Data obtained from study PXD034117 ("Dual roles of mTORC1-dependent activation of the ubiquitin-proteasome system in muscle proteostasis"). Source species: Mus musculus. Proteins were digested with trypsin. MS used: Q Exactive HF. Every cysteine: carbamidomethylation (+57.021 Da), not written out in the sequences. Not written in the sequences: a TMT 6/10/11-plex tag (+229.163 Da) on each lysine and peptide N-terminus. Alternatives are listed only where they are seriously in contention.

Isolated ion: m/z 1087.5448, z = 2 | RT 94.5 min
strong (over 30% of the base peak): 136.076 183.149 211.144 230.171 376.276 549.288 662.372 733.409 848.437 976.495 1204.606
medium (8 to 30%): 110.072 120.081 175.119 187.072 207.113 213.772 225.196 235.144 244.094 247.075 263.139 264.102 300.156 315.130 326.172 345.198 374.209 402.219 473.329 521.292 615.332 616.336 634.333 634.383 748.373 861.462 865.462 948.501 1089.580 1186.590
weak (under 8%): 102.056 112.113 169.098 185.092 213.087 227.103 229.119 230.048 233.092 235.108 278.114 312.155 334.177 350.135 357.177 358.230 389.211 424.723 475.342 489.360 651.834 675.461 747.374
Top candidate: DGFLADQLDPIYVAYNM
Certainty: 99%
Next best: nothing close
Chemical formula: C97[13C]4H149N20[15N]O30S | Bond coverage: 10 of 16 | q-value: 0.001 | Order not fixed by the main ion series: P10-Y15, N16-M17
Annotation: 1204.606 = b9, 848.437 = b6, 136.076 = immonium Y, 230.171 = whole tag, 662.372 = b4, 733.409 = b5, 183.149 = internal PI-CO, 976.495 = b7, 549.288 = b3, 211.144 = internal PI, 1089.580 = b8, 374.209 = internal PIY, 345.198 = b1, 120.081 = immonium F, 244.094 = internal DQ, 235.144 = internal YV-CO, 521.292 = a3, 207.113 = internal AY-CO, 263.139 = internal YV, 247.075 = y2-NH3, 264.102 = y2, 187.072 = internal AD, 402.219 = b2, 948.501 = a7, 1186.590 = b9-H2O, 300.156 = internal LAD, 326.172 = internal LDP, 315.130 = internal ADQ, 235.108 = internal AY, 278.114 = internal YN, 334.177 = internal YVA, 357.177 = internal DQL, 213.087 = internal DP, 229.119 = internal LD, 185.092 = internal DP-CO